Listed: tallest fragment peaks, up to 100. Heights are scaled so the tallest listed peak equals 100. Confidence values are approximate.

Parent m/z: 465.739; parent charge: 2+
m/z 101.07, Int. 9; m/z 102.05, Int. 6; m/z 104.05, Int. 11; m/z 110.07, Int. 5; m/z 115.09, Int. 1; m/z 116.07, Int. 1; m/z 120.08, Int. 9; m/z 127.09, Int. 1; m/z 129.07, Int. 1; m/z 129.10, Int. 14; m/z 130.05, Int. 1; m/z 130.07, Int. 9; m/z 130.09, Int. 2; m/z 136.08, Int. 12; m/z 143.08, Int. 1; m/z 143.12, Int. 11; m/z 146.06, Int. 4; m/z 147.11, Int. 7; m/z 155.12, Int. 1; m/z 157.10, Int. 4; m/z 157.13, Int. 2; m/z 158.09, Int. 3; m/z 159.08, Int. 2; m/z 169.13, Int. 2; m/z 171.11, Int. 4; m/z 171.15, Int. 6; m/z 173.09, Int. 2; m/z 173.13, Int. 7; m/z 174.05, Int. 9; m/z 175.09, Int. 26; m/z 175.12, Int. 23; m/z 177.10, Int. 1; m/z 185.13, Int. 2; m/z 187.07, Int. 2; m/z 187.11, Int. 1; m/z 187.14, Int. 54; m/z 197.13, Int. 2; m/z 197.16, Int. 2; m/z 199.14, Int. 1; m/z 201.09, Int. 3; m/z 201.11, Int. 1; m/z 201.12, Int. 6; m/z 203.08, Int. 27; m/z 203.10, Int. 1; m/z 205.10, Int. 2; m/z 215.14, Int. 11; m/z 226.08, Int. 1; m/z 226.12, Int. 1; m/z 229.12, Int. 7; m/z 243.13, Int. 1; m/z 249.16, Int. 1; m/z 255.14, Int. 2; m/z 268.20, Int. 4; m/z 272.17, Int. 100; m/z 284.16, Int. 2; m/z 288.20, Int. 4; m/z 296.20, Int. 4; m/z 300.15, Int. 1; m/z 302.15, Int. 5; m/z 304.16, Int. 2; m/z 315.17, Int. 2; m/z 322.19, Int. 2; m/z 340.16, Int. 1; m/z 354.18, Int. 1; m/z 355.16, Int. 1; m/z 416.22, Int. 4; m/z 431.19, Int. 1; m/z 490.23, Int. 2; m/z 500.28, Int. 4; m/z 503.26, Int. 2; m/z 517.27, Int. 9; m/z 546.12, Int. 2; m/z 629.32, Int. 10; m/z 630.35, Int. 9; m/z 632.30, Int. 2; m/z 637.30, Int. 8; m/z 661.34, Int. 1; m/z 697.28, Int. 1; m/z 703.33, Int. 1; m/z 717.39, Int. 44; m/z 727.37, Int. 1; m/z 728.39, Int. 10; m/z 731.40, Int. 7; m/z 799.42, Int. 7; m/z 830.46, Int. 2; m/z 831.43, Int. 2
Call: MAVEIDPR
How sure: very high, 99%
Calculated monoisotopic mass: 929.4641 Da; Matched intensity: 41%
Peak labels: y1 at 175.12; y2 at 272.17; y4 at 500.28; y5 at 629.32; y5(2+) at 315.17; y6 at 728.39; y7 at 799.42; b2 at 203.08; b3 at 302.15; b4 at 431.19; y1-NH3 at 158.09; y2-NH3 at 255.14; a2 at 175.09; int AVE at 300.15; imm(E) at 102.05; imm(M) at 104.05

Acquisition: Proteins were digested with trypsin. The instrument in this experiment was Q Exactive HF; ions were fragmented by HCD.